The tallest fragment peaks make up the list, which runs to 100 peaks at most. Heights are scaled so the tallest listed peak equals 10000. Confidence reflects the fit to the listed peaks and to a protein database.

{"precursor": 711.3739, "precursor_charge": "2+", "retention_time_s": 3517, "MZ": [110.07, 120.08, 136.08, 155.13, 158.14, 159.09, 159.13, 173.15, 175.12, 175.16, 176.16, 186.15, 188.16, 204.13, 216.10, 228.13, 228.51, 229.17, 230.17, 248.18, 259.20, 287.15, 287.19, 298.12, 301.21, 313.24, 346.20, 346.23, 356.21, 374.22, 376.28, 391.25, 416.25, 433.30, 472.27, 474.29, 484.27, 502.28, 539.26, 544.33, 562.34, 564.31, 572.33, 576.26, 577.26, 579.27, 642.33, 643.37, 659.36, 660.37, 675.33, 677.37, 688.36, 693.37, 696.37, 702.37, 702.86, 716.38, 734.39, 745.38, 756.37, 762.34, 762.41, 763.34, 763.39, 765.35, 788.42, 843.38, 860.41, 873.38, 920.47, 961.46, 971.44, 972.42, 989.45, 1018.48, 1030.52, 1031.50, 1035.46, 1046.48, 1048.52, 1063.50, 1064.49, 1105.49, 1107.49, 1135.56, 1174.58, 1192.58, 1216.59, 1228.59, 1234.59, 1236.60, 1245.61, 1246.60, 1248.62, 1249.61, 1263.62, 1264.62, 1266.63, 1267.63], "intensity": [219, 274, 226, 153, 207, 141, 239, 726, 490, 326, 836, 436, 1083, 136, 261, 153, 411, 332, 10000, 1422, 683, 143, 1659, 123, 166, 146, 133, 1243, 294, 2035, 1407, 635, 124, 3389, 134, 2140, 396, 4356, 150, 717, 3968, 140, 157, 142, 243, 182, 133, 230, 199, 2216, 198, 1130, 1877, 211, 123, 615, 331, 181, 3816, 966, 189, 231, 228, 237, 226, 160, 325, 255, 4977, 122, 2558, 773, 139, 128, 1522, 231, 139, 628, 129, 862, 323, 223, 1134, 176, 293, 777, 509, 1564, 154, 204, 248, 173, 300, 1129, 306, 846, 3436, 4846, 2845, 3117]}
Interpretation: [+229.1629]-GSQWGDEGK[+229.1629] (99%)
Calculated monoisotopic mass: 1420.7352 Da | Error: -1.4 ppm | Matched intensity: 62% | Bond coverage: 8 of 8 | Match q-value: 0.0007 | From protein: Adenylosuccinate synthetase (ADE12, P80210) | Organism: Saccharomyces cerevisiae
Fragment matches: {"y1 +K[+229.1629]": 376.28, "y2 +G": 433.30, "y3 +E": 562.34, "y4 +D": 677.37, "y5 +G": 734.39, "y6 +W": 920.47, "y7 +Q": 1048.52, "y8 +S": 1135.56, "b1 +[+229.1629]-G": 287.19, "b2 +S": 374.22, "b3 +Q": 502.28, "b4 +W": 688.36, "b5 +G": 745.38, "b6 +D": 860.41, "b7 +E": 989.45, "b8 +G": 1046.48, "y3-H2O": 544.33, "y4-H2O": 659.36, "y5-H2O": 716.38, "y7-H2O": 1030.52, "y7-NH3": 1031.50, "b2-H2O": 356.21, "b3-H2O": 484.27, "b6-NH3": 843.38, "b7-H2O": 971.44, "b7-NH3": 972.42, "a1": 259.20, "a2": 346.23, "a3": 474.29, "a4": 660.37, "a7": 961.46, "a8": 1018.48, "p-H2O++": 702.37, "p-NH3++": 702.86, "SQ internal": 216.10, "Imm-W": 159.09, "whole tag": 230.17}

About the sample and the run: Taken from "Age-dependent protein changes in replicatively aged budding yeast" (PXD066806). The sample was obtained from Saccharomyces cerevisiae. Proteins were cut into peptides with trypsin. Note that the instrument was Q Exactive.